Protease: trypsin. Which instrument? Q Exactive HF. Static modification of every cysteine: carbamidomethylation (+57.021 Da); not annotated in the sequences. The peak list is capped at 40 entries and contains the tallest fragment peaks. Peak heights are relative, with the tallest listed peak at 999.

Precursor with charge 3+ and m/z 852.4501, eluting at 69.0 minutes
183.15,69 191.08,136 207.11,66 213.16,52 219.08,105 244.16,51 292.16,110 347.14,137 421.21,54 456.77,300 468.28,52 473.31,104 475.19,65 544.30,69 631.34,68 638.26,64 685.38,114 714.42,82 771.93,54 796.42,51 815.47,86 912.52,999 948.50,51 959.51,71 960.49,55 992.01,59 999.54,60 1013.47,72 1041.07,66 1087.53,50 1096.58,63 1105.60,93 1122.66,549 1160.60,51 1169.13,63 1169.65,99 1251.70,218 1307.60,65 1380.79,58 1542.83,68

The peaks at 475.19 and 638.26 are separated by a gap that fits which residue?
They sit 163.07 apart, and that matches tyrosine (Y) (residue mass 163.06).

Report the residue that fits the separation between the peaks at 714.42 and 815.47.
The residue mass of threonine (T) is 101.05, which matches the gap of 101.05.

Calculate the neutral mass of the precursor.
The expression (m/z − 1.00728) × 3 evaluates to 2554.328 Da.

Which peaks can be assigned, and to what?
714.42 y6 | 815.47 y7 | 912.52 y8 | 456.77 y8 2+ | 1122.66 y10 | 1251.70 y11 | 771.93 y13 2+ | 1041.07 y17 2+ | 1169.13 y19 2+ | 219.08 b2 | 347.14 b3 | 475.19 b4 | 638.26 b5 | 1013.47 b8 | 1096.58 y18-NH3 2+ | 1160.60 y19-NH3 2+ | 191.08 a2 | 213.16 LV internal | 292.16 YK internal | 421.21 YKE internal | 468.28 KEPI internal

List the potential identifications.
M[Oxidation]AQQYYLVYKEPIPTAQLVQR (firm)

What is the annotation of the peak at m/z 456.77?
The peak at m/z 456.77 is the ion y8 2+, which here means the last 8 residues (PTAQLVQR), charge 2+.

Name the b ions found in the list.
b2, b3, b4, b5 and b8.